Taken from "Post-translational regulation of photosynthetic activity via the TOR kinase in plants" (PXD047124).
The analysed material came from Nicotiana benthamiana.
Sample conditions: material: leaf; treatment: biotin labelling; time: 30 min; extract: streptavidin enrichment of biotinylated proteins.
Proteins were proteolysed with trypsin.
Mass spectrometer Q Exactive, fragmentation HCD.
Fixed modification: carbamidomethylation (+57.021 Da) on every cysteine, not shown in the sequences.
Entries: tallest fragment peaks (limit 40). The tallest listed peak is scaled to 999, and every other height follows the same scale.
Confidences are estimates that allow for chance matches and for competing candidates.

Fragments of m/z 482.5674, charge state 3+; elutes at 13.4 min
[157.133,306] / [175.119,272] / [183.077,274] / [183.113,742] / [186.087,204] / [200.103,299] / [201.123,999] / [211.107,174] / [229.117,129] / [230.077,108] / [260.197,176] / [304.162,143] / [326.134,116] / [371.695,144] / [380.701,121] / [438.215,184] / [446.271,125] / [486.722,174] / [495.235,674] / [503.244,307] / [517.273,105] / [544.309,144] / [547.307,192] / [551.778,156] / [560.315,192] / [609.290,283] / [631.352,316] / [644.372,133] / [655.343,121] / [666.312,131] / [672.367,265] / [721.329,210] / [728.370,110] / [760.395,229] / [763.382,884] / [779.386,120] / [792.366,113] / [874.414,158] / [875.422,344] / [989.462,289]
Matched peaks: 175.12 y1 | 304.16 y2 | 560.32 y4 | 631.35 y5 | 760.40 y6 | 380.70 y6(2+) | 875.42 y7 | 438.22 y7(2+) | 989.46 y8 | 495.24 y8(2+) | 551.78 y9(2+) | 609.29 y10(2+) | 229.12 b2 | 371.70 y6-H2O(2+) | 486.72 y8-NH3(2+) | 211.11 b2-H2O | 326.13 b3-H2O | 201.12 a2 | 200.10 internal AQ | 230.08 internal ND
Assignment: EVDINDEAQKER
Probability: 99%
Modified residues: none | Chemical formula: C58H96N18O25 | Calculated monoisotopic mass: 1444.6794 Da | Matched intensity: 53% | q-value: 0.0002 | Neutral mass: 1444.680 Da | Residues whose order the peaks leave open: E1-V2, Q9-K10